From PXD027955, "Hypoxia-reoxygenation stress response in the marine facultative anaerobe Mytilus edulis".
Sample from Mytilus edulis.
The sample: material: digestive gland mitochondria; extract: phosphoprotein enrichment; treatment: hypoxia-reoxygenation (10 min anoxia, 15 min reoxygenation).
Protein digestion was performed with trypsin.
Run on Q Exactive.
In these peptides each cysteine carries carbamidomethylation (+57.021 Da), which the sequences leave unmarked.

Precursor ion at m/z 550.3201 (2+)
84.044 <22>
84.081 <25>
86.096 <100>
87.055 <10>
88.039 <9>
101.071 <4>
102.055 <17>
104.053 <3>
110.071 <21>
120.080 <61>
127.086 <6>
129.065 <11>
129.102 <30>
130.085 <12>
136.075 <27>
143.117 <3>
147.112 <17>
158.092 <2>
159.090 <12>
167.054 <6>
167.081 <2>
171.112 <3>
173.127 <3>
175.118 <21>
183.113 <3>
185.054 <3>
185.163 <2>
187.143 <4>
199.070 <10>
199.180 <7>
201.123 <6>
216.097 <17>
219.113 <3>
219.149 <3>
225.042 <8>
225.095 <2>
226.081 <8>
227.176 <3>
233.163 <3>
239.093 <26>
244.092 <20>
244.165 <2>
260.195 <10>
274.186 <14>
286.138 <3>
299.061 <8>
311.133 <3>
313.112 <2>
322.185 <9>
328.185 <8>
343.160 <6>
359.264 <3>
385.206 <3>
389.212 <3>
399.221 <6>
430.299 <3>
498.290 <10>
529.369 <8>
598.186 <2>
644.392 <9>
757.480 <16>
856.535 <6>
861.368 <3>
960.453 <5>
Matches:
- NEVLDVAVLK (0.99)
Modifications: none | Formula: C49H86N12O16 | Monoisotopic mass: 1098.6285 Da | Share of listed intensity explained: 53% | Bonds covered: 8 of 9 | Protein match: Death domain-containing protein (MEDL_24362, A0A8S3RTZ5) | Residues: 482-491 | Measured neutral mass: 1098.626 Da | Residues the ladder does not order: N1-E2
Labelled peaks:
E-H2O immonium 84.044
K-NH3 immonium 84.081
L/I immonium 86.096
a1 87.055
D immonium 88.039
E immonium 102.055
y1-H2O 129.102
y1-NH3 130.085
y1 147.112
a2 216.097
b2-H2O 226.081
b2 244.092
y2 260.195
int DVA 286.138
int VLD 328.185
b3 343.160
y3 359.264
int DVAV 385.206
int LDVA 399.221
y4 430.299
y5 529.369
y6 644.392
y7 757.480
y8 856.535